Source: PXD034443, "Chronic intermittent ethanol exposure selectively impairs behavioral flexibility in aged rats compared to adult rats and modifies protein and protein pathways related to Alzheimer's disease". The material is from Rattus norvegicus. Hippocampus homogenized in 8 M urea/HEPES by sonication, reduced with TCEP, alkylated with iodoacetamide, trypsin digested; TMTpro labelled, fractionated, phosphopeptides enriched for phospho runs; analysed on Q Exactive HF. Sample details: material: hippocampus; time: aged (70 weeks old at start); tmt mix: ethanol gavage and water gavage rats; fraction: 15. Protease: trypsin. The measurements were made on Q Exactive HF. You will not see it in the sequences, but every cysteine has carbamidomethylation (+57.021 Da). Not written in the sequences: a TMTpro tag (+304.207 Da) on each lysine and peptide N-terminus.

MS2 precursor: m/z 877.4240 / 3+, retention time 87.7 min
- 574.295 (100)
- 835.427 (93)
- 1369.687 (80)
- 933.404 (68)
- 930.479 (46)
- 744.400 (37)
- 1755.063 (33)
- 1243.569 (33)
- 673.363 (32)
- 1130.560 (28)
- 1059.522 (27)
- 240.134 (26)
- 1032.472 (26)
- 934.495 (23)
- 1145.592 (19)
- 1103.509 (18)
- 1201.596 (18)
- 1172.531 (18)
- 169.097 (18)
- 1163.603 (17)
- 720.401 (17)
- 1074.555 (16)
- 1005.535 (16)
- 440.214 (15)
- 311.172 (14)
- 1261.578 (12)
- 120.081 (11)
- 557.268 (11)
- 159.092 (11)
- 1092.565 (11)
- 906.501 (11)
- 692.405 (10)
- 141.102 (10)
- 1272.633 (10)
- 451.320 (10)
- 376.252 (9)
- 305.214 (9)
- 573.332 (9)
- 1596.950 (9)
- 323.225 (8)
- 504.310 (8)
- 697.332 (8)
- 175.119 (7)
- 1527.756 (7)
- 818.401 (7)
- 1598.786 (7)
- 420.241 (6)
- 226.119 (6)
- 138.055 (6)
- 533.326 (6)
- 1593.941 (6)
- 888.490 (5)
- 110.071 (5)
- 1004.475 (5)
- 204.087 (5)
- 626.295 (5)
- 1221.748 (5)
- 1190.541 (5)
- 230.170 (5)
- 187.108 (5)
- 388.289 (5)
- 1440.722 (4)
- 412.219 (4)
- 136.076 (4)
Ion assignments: 120.081 = Imm-F; 141.102 = internal-AP-CO; 159.092 = Imm-W; 169.097 = internal-AP; 175.119 = y1; 226.119 = internal-PQ; 240.134 = internal-APA; 305.214 = cleaved tag; 311.172 = internal-APAA; 376.252 = b1; 412.219 = internal-VPQS; 440.214 = internal-PAAAE; 504.310 = b2; 557.268 = y5-NH3; 573.332 = b3-H3PO4; 574.295 = y5; 626.295 = internal-PAAAEW; 673.363 = y6; 720.401 = b4-H3PO4; 744.400 = y7; 835.427 = b5-H3PO4; 930.479 = y8; 933.404 = b5; 934.495 = b6-H3PO4; 1004.475 = a6; 1005.535 = b7-H3PO4; 1032.472 = b6; 1059.522 = y9; 1092.565 = b8-H3PO4; 1103.509 = b7; 1130.560 = y10; 1163.603 = b9-H3PO4; 1172.531 = b8-H2O; 1190.541 = b8; 1201.596 = y11; 1243.569 = b9-H2O; 1261.578 = b9; 1272.633 = y12; 1369.687 = y13; 1440.722 = y14; 1527.756 = y15; 1598.786 = y16
Top hit: AQS(+79.97)FDVASAPAAAEWAVPQSSR
Match confidence: 99%
Modified residues: phosphorylation on S3; Molecular formula: C106[13C]7H174N29[15N]2O39P; Calculated monoisotopic mass: 2629.2498 Da; Mass error: +0.1 ppm; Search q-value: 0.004; Protein's organism: Rattus norvegicus